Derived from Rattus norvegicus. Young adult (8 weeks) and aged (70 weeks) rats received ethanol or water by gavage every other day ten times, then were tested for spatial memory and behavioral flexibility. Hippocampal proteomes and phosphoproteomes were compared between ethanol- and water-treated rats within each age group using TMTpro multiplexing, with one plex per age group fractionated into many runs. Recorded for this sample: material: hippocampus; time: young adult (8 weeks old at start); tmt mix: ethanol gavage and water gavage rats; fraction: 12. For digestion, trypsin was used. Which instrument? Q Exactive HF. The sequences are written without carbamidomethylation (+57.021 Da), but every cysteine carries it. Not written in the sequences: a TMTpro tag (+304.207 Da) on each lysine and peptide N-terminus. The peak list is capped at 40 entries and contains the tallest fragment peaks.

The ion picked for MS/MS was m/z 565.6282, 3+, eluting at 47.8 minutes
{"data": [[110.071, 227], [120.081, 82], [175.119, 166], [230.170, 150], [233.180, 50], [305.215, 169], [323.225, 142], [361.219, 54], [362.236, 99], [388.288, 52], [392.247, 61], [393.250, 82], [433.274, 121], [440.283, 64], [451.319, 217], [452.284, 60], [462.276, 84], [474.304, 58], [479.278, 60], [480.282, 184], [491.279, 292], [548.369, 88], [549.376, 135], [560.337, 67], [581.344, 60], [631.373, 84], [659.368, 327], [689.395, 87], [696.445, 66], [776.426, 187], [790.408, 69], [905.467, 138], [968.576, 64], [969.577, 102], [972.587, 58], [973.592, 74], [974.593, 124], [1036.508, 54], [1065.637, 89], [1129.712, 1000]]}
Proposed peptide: GEPAMESSQIVSR 99%
Calculated mass: 1693.8630 Da
Matched intensity: 35%
Cleavages seen: 9 of 12
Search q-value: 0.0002
Organism: Rattus norvegicus
Observed mass: 1693.863 Da
Stretches of unproven order: P3-A4, S8-Q9, V11-S12
Peak labels: 175.119 [y1], 305.215 [intact tag], 361.219 [y3], 362.236 [b1], 474.304 [y4], 491.279 [b2], 560.337 [a3], 631.373 [a4], 659.368 [b4], 689.395 [y6], 776.426 [y7], 790.408 [b5], 905.467 [y8], 1036.508 [y9]